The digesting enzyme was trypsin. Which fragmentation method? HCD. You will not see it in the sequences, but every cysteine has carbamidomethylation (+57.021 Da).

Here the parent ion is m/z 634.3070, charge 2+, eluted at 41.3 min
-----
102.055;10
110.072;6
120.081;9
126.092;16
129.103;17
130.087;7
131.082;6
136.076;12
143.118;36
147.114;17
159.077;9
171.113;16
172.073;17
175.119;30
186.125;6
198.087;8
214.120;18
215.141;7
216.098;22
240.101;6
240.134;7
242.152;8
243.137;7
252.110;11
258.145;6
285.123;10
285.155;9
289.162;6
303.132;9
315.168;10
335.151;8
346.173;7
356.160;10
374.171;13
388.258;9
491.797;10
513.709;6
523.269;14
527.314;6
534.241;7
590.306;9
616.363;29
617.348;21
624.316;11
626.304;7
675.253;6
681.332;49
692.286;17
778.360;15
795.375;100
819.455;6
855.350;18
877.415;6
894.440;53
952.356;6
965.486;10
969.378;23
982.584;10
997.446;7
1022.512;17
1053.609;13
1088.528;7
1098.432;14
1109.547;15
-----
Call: ASSGAVNGTSFNR
Match confidence: 99%
Elemental formula: C51H82N18O20; Calculated mass: 1266.5953 Da; Precursor mass error: +3.3 ppm; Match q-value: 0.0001
Peak labels:
| m/z | ion |
|---|---|
| 120.081 | immonium F |
| 131.082 | a2 |
| 143.118 | internal AV-CO |
| 159.077 | b2 |
| 171.113 | internal AV |
| 172.073 | internal NG |
| 175.119 | y1 |
| 186.125 | internal VN-CO |
| 198.087 | internal SGA-H2O |
| 214.120 | internal VN |
| 216.098 | internal SGA |
| 285.123 | b4-H2O |
| 285.155 | internal AVN |
| 289.162 | y2 |
| 303.132 | b4 |
| 315.168 | internal SGAV |
| 346.173 | a5 |
| 356.160 | b5-H2O |
| 374.171 | b5 |
| 523.269 | y4 |
| 624.316 | y5 |
| 626.304 | b8-H2O |
| 681.332 | y6 |
| 778.360 | y7-NH3 |
| 795.375 | y7 |
| 877.415 | y8-NH3 |
| 894.440 | y8 |
| 965.486 | y9 |
| 1022.512 | y10 |
| 1109.547 | y11 |